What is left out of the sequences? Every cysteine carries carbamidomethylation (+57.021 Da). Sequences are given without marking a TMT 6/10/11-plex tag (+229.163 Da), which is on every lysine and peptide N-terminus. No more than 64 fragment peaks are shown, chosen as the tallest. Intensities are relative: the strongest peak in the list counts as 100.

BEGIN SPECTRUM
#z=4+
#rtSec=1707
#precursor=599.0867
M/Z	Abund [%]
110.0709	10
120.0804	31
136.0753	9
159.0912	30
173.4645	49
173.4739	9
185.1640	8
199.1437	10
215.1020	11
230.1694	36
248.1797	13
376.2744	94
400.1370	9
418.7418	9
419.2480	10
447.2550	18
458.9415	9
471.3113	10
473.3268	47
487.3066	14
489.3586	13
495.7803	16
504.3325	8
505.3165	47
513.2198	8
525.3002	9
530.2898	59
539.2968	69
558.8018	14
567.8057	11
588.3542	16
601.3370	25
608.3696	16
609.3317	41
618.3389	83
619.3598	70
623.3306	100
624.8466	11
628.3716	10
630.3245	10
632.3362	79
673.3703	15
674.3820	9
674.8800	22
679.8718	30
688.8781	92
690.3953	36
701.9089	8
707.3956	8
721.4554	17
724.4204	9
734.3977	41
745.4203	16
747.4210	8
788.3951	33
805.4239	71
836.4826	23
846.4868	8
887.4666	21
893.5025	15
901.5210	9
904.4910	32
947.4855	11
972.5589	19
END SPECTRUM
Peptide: LQHIDGPSWLIVDANEK [very strong, 99%]
Molecular formula: C103[13C]8H175N25[15N]2O31 | Bond coverage: 15 of 16 | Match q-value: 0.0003 | Order not shown by the fragments: L1-Q2
Fragment ions:
110.0709 imm H
159.0912 imm W
215.1020 internal-VD
230.1694 intact tag
376.2744 y1
418.7418 b5^2+
447.2550 b6^2+
471.3113 b2
487.3066 y2-H2O
495.7803 b7^2+
505.3165 y2
530.2898 b8-H2O^2+
539.2968 b8^2+
608.3696 b3
619.3598 y3
623.3306 b9-H2O^2+
632.3362 b9^2+
673.3703 y4-NH3
679.8718 b10-H2O^2+
688.8781 b10^2+
690.3953 y4
721.4554 b4
745.4203 b11^2+
788.3951 y5-NH3
805.4239 y5
836.4826 b5
887.4666 y6-NH3
893.5025 b6
904.4910 y6

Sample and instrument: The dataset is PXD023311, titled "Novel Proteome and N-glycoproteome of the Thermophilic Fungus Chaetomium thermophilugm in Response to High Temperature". The sample was prepared from Thermochaetoides thermophila. Protease for the digest: trypsin. Instrument and fragmentation method: Q Exactive Plus, HCD.